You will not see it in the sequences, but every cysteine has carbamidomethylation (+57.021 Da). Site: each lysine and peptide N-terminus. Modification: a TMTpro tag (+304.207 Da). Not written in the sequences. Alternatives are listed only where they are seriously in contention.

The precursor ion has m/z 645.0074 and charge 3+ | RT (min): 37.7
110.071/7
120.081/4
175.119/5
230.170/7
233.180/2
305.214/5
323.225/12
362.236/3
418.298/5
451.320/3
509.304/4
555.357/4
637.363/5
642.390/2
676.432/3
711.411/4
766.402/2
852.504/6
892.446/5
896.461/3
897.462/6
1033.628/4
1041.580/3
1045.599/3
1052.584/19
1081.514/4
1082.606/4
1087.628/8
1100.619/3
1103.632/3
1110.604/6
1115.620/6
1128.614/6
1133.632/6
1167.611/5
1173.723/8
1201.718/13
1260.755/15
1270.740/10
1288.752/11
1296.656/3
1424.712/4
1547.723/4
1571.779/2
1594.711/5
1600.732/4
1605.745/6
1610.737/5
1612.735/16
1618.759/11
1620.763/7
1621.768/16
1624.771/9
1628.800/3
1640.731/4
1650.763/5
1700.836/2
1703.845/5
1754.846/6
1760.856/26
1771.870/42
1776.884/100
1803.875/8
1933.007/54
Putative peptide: GFQEDAEMNKR
Confidence in the match: good, 90%
Mods: only the fixed ones
Calculated mass: 1932.0020 Da
Error: -0.9 ppm
Matched intensity: 22%
Protein match: Transient receptor potential Ca2+ channel 6A (Trpc6, Q99N78)
Residues: 793-803
Organism: Rattus norvegicus
Neutral mass: 1932.000 Da
Residues the ladder does not order: A6-E7, M8-K10
Assigned peaks:
120.081	F immonium
175.119	y1
305.214	cleaved tag
362.236	b1
509.304	b2
637.363	b3
766.402	b4
852.504	y4
1052.584	y6
1081.514	b7
1167.611	y7
1296.656	y8
1424.712	y9
1571.779	y10
1933.007	precursor

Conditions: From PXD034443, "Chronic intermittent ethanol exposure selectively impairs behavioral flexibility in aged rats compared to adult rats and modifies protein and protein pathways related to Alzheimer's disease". Biological source: Rattus norvegicus. The sample: material: hippocampus; time: young adult (8 weeks old at start); tmt mix: ethanol gavage and water gavage rats; fraction: 21. Proteolysis was carried out with trypsin. MS used: Q Exactive HF.